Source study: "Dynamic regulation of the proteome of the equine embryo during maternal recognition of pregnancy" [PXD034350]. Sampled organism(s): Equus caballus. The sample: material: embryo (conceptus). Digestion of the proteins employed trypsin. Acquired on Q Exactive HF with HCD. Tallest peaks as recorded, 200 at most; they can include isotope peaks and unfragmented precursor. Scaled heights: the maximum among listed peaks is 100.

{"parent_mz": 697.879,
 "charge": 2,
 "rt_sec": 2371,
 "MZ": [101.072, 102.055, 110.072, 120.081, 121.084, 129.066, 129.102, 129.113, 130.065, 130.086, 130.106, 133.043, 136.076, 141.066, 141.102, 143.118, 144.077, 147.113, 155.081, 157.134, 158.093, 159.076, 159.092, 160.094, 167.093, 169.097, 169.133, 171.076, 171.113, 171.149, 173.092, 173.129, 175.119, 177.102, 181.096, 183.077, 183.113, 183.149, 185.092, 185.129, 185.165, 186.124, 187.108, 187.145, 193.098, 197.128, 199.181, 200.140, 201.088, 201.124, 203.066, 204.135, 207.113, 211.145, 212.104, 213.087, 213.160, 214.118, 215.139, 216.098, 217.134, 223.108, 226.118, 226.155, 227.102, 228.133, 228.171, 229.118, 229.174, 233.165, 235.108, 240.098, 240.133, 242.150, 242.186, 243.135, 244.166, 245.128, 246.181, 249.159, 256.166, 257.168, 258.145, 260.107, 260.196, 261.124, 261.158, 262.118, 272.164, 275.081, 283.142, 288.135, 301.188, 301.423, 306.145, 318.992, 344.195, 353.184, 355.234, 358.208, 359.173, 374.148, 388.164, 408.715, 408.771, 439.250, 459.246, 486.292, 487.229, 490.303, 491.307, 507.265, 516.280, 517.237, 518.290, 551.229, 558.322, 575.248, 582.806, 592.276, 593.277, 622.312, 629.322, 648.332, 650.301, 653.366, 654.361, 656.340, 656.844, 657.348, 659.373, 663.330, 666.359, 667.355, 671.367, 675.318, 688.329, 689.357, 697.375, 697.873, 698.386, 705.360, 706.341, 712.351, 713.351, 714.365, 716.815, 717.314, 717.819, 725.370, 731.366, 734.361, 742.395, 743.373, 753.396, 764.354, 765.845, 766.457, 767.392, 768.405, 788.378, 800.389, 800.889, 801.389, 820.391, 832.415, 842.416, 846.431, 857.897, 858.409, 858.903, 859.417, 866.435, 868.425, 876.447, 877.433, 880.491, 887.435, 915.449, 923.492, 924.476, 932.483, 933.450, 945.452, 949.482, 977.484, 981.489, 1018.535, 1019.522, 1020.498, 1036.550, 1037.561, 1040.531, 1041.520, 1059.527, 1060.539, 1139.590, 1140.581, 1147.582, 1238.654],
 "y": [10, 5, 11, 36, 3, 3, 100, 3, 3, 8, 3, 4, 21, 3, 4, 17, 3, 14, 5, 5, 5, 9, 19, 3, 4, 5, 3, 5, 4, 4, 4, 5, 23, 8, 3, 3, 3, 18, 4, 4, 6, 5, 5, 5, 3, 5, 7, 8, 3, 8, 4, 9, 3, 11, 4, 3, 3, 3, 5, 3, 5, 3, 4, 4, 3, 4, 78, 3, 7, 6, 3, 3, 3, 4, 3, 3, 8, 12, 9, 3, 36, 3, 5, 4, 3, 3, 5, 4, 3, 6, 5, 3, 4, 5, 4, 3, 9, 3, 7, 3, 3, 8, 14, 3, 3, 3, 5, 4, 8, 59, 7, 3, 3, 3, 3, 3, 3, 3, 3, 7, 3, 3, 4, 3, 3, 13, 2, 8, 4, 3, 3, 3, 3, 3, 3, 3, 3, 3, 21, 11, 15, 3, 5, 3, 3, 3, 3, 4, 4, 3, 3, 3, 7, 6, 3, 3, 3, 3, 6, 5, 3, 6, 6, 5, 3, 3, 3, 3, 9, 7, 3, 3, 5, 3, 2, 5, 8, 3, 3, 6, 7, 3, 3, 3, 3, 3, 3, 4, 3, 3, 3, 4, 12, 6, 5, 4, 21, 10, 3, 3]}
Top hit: [+57.0215]-VVVC[+57.0215]NLYPFVK
Conf.: medium, 70%
Alternative assignments: none found
Interpreted peaks:
129.102,a1
228.171,a2
490.303,y4
256.166,b2
120.081,imm F
136.076,imm Y
1139.590,y9
147.113,y1
388.164,int C[+57.0215]NL
653.366,y5
1040.531,y8
245.128,int PF
344.195,int PFV
246.181,y2
200.140,int NL-CO
374.148,int VC[+57.0215]N
130.086,y1-NH3
880.491,y7
742.395,b6
491.307,y4 iso1
355.234,b3
229.174,a2 iso1
275.081,int C[+57.0215]N
217.134,int PF-CO
228.133,int NL
133.043,imm C(cam)
260.107,int VC[+57.0215]
766.457,y6
1238.654,y10
257.168,b2 iso1
261.124,int YP
121.084,imm F iso1
551.229,int C[+57.0215]NLY
359.173,int VVC[+57.0215]
725.370,b6-NH3